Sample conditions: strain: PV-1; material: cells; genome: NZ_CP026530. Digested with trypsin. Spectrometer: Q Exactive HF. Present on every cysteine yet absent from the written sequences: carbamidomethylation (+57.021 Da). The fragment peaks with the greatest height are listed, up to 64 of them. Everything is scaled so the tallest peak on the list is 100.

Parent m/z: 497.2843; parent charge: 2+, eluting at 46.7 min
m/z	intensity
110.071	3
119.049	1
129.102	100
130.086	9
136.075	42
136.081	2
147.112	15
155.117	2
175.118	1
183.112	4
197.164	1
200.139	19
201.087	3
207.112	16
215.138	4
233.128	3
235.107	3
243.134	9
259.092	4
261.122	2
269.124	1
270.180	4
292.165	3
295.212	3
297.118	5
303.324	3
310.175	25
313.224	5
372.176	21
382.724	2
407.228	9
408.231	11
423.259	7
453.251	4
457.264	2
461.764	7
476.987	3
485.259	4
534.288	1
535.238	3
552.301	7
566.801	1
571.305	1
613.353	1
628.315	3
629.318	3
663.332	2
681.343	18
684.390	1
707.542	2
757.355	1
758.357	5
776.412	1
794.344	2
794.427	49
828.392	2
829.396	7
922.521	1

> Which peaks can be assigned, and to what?
| m/z | ion |
|---|---|
| 129.102 | y1-H2O |
| 130.086 | y1-NH3 |
| 136.075 | immonium Y |
| 147.112 | y1 |
| 183.112 | b2-NH3 |
| 200.139 | b2 |
| 215.138 | int. IE-CO |
| 243.134 | int. IE |
| 259.092 | int. EE |
| 292.165 | y2-H2O |
| 295.212 | b3-H2O |
| 310.175 | y2 |
| 313.224 | b3 |
| 372.176 | int. IEE |
| 423.259 | y3 |
| 453.251 | y7-NH3²⁺ |
| 461.764 | y7²⁺ |
| 485.259 | int. IEEI |
| 534.288 | y4-H2O |
| 535.238 | int. EEIY |
| 552.301 | y4 |
| 571.305 | b5 |
| 663.332 | y5-H2O |
| 681.343 | y5 |
| 684.390 | b6 |
| 776.412 | y6-H2O |
| 794.427 | y6 |
| 922.521 | y7 |

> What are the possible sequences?
* AKIEEIYK (prob. 0.99)

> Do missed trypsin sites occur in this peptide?
1 in total, after K2.

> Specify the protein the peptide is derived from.
DNA-directed RNA polymerase subunit beta (rpoB, B9L7J6, Nautilia profundicola), residues 963 to 970.

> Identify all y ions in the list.
y1, y2, y3, y4, y5, y6 and y7.

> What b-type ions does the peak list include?
b2, b3, b5 and b6.